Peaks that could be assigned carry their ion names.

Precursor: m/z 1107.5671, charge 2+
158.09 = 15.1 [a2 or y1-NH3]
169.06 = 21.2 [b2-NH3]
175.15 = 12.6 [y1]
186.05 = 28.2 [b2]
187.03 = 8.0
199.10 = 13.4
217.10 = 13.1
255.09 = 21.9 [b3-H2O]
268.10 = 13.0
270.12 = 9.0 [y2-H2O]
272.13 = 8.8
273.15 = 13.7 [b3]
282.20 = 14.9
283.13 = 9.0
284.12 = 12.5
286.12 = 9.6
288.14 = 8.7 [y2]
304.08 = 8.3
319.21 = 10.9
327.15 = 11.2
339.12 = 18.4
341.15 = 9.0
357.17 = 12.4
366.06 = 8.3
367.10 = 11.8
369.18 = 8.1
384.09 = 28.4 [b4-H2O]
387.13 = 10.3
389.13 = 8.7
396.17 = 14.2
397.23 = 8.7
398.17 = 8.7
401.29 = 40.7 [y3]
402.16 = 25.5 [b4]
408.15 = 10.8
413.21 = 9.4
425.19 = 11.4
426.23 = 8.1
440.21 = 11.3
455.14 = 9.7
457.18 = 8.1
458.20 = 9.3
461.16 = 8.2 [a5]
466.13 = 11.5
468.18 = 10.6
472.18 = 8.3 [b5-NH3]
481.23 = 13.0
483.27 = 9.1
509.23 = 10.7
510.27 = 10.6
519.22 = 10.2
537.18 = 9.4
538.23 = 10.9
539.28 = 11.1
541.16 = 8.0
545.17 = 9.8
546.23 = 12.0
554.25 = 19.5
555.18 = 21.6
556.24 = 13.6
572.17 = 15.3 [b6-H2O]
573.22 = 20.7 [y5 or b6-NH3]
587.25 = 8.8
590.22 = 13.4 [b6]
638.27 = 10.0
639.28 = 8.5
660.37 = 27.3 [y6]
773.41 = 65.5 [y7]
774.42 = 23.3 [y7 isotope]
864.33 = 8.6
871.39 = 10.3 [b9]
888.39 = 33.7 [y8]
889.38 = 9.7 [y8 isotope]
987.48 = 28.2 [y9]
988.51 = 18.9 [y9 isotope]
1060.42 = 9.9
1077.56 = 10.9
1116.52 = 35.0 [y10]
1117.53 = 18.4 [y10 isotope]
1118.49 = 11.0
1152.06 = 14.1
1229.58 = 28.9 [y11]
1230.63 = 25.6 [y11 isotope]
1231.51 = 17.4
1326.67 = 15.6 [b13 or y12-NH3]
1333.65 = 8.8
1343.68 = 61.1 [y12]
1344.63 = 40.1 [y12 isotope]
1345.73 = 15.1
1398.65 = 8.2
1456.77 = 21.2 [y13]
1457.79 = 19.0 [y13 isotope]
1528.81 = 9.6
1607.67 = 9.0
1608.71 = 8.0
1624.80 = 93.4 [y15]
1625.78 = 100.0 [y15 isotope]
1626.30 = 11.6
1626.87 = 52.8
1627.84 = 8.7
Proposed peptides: {"NASESTPAINLEVDLSGDLLR": "confident"}
Calculated mass: 2213.1176 Da | Precursor error: +0.9 ppm | Bonds covered: 15 of 20 | From protein: Uncharacterized protein (Tery_4957, Q10V53) | Location: 101-121 | Organism: Trichodesmium erythraeum | Neutral mass: 2213.120 Da | Stretches of unproven order: N1-A2, S5-T6, P7-A8, S16-D18

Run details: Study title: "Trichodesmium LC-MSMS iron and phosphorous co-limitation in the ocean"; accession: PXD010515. The analysed material came from Trichodesmium erythraeum IMS101. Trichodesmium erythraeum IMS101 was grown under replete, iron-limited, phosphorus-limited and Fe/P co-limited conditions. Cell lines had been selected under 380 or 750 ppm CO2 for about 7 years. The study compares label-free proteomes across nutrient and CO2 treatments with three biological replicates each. The sample: strain: IMS101. Digestion was done with trypsin. The instrument used was Orbitrap Fusion. Expect fragment mass errors of up to 0.5 m/z.